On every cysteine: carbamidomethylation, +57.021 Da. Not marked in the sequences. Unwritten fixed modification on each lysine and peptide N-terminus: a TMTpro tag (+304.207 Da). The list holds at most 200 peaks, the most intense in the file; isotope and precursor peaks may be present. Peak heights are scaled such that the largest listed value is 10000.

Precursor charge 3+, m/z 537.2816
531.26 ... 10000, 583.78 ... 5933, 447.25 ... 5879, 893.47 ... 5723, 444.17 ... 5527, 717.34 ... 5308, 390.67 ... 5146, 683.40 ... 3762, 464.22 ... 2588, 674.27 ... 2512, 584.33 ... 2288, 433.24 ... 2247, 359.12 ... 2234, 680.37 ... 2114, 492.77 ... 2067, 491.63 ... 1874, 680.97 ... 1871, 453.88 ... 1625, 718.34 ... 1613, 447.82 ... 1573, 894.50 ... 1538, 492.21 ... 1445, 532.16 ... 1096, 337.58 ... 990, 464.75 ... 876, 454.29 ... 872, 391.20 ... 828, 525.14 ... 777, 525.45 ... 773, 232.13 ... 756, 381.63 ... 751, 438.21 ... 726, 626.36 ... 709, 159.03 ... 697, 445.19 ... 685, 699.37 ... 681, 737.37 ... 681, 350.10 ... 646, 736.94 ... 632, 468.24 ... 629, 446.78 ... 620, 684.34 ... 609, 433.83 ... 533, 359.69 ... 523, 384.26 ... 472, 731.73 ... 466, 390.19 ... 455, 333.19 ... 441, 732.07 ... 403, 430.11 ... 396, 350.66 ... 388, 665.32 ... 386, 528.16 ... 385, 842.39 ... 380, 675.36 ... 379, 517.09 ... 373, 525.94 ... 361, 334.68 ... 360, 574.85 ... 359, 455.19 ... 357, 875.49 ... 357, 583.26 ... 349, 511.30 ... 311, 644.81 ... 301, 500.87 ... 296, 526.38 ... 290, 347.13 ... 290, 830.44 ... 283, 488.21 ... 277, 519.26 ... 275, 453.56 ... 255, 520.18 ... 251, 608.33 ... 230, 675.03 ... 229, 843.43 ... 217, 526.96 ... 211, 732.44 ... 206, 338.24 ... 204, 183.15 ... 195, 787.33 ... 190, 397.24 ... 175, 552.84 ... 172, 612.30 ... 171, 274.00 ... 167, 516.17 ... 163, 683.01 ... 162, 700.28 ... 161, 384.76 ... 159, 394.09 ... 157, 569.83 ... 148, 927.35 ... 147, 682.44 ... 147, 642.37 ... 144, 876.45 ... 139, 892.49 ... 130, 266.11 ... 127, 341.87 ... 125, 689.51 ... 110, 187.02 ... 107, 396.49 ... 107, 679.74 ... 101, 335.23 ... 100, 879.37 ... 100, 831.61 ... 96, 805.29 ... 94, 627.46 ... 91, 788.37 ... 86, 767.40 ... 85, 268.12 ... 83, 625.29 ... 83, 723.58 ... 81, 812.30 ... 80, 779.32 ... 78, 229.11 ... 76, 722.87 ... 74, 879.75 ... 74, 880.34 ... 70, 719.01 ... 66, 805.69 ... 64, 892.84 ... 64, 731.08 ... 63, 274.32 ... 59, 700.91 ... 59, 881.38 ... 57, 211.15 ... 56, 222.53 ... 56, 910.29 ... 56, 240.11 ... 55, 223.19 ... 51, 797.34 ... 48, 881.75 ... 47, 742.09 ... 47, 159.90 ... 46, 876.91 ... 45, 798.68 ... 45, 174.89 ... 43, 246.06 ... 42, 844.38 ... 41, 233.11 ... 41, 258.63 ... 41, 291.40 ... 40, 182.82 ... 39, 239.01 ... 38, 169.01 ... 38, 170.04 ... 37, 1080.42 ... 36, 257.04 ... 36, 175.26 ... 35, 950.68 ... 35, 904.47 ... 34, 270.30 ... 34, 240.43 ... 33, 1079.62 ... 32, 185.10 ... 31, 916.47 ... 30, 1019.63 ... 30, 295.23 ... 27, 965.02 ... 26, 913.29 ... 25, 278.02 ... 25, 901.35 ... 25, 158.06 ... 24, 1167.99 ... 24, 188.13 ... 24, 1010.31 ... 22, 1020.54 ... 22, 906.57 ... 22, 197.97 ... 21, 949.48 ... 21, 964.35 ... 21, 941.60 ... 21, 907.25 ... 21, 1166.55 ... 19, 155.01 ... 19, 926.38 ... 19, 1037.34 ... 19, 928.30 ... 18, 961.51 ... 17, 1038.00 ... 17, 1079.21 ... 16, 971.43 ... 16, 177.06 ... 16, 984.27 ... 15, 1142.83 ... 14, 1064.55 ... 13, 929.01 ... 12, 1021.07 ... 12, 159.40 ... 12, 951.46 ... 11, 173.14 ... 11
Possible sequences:
#1 YASGPLWSPDGR: 0.99
Modifications: only the fixed ones
Calculated monoisotopic mass: 1608.8221 Da
Cleavages seen: 9 of 11
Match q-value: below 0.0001
Organism: Streptomyces formicae
Neutral mass: 1608.823 Da
Residues whose order the peaks leave open: A2-S3, G11-R12
Identified fragments: y2 = 232.13 | y3 = 347.13 | y4 = 444.17 | y5 = 531.26 | y6 = 717.34 | y6++ = 359.12 | y7 = 830.44 | y8++ = 464.22 | y9++ = 492.77 | b1 = 468.24 | b3 = 626.36 | b4 = 683.40 | b5++ = 390.67 | b6 = 893.47 | b6++ = 447.25 | b8++ = 583.78 | y6-H2O = 699.37 | b3-H2O = 608.33 | b4-H2O = 665.32 | b6-H2O = 875.49 | b8-H2O++ = 574.85 | b10-H2O++ = 680.97 | a2 = 511.30 | W immonium = 159.03 | y4 iso1 = 445.19 | y5 iso1 = 532.16 | b3 iso1 = 627.46 | b4 iso1 = 684.34 | y6-H2O iso1 = 700.28 | y7 iso1 = 831.61 | b6-H2O iso1 = 876.45 | b6 iso1 = 894.50

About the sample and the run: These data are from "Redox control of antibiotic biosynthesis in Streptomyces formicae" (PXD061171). Sample species: Streptomyces formicae. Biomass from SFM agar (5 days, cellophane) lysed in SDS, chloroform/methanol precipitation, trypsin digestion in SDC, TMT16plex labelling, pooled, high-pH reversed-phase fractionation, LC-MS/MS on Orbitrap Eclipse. Conditions of this sample: material: whole-cell biomass; medium: SFM agar; time: 5 days growth. Digestion of the proteins employed trypsin. Peptides were fragmented with CID and the spectra were recorded on Orbitrap Eclipse. Expect fragment mass errors of up to 0.5 m/z.